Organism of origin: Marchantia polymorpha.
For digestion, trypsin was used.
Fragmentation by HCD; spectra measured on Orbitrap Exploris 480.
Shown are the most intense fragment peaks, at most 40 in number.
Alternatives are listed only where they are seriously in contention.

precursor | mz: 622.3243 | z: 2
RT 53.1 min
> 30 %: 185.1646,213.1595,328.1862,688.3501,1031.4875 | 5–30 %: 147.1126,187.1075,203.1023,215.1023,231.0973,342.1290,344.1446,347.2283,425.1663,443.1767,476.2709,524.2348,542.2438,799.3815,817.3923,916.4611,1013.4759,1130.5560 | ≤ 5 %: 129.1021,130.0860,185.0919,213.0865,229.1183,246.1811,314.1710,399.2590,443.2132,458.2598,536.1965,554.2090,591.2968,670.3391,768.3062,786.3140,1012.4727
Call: IVDVEPDETVK
Est. probability: 99%
Modifications: none | Formula: C54H90N12O21 | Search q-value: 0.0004 | Taxon: Marchantia polymorpha | Stretches of unproven order: none
Identified fragments:
129.1021 → y1-H2O
130.0860 → y1-NH3
147.1126 → y1
185.0919 → int(PD-CO)
185.1646 → a2
187.1075 → int(VD-CO)
203.1023 → int(ET-CO)
213.0865 → int(PD)
213.1595 → b2
215.1023 → int(VD)
229.1183 → int(VE)
231.0973 → int(ET)
246.1811 → y2
314.1710 → int(VDV)
328.1862 → b3
342.1290 → int(EPD)
344.1446 → int(DVE)
347.2283 → y3
443.1767 → int(PDET)
443.2132 → int(VDVE)
458.2598 → y4-H2O
476.2709 → y4
542.2438 → int(PDETV)
591.2968 → y5
670.3391 → y6-H2O
688.3501 → y6
799.3815 → y7-H2O
817.3923 → y7
916.4611 → y8
1013.4759 → y9-H2O
1031.4875 → y9
1130.5560 → y10